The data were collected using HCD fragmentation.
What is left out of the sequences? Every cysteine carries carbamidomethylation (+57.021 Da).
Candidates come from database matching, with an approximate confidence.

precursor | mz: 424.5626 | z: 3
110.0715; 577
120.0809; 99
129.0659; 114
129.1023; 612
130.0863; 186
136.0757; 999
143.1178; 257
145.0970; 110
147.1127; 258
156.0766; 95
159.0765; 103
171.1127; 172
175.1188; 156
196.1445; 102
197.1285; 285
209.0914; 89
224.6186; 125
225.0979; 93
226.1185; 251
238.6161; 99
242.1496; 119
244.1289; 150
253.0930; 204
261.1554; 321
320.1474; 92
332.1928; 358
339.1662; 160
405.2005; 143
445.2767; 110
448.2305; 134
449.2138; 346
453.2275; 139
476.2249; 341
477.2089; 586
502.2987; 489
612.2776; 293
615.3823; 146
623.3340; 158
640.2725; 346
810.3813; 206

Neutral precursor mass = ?
Applying (m/z − 1.00728) × 3 yields 1270.666 Da.

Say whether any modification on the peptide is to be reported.
Modifications to report: none.

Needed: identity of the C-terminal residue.
Lysine, K.

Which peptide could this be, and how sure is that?
QIDHYLGLANK (very high, 99%)

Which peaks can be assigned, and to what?
136.0757,immonium Y
129.1023,y1-H2O
477.2089,b4-NH3
110.0715,immonium H
502.2987,y5
332.1928,y3
640.2725,b5-NH3
476.2249,b4-H2O
261.1554,y2
147.1127,y1
143.1178,internal LG-CO
810.3813,b7-NH3
253.0930,internal DH
130.0863,y1-NH3
171.1127,internal LG
339.1662,b3-H2O
244.1289,y2-NH3
615.3823,y6
405.2005,b7-H2O++
242.1496,b2
445.2767,y4
238.6161,b4-H2O++
225.0979,internal DH-CO
320.1474,b5-H2O++

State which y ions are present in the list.
y1, y2, y3, y4, y5 and y6.

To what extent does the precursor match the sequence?
The calculated value is m/z 424.5629, and the resulting error is -0.8 ppm.

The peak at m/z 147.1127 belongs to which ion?
The signal at m/z 147.1127 corresponds to y1, namely the last residue (K), charge 1+.